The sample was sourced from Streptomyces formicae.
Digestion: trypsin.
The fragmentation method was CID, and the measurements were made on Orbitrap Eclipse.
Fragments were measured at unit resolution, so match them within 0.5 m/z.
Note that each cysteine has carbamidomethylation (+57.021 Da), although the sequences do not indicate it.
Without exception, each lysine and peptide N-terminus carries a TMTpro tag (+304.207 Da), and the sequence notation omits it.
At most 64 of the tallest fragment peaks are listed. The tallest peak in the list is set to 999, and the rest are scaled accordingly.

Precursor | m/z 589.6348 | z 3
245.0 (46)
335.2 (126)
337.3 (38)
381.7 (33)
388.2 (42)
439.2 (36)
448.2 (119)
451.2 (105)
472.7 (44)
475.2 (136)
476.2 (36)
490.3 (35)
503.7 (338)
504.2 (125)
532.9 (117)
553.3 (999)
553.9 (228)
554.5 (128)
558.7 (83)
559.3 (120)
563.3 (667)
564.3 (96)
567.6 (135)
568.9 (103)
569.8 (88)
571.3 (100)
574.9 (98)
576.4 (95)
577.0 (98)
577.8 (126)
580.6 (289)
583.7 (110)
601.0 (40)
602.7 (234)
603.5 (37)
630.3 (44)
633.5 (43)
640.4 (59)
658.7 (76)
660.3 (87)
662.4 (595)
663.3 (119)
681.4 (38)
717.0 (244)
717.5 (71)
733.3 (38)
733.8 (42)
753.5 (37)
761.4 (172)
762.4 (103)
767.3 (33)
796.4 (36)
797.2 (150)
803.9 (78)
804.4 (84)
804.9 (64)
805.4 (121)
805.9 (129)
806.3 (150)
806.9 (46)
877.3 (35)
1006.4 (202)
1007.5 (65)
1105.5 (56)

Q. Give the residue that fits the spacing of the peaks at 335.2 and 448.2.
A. For a gap of 113.0, the match is leucine or isoleucine (L/I), with residue mass 113.1.

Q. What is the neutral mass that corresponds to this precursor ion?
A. From (m/z − 1.00728) × 3 we get 1765.883 Da.

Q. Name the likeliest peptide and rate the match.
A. AVTGEDEVVDLCR
Reliability: 99%
Not ruled out: -

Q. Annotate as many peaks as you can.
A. y2 335.2, b6^2 439.2, y3 448.2, b2 475.2, b2 isotope 476.2, b7^2 or y8^2 503.7, b8^2 553.3, y4 563.3, y4 isotope 564.3, y9^2 567.6, b3 576.4, parent-H2O^3 583.7, b9^2 602.7, b4 633.5, b10^2 660.3, y5 662.4, y5 isotope 663.3, b11^2 717.0, y6 761.4, b12^2 797.2, b6 877.3, b7 1006.4, b7 isotope 1007.5, b8 1105.5

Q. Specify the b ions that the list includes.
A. b2, b3, b4, b6, b7, b8, b9, b10, b11 and b12.

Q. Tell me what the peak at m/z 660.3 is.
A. m/z 660.3 corresponds to b10^2, i.e. the first 10 residues (AVTGEDEVVD), charge 2+.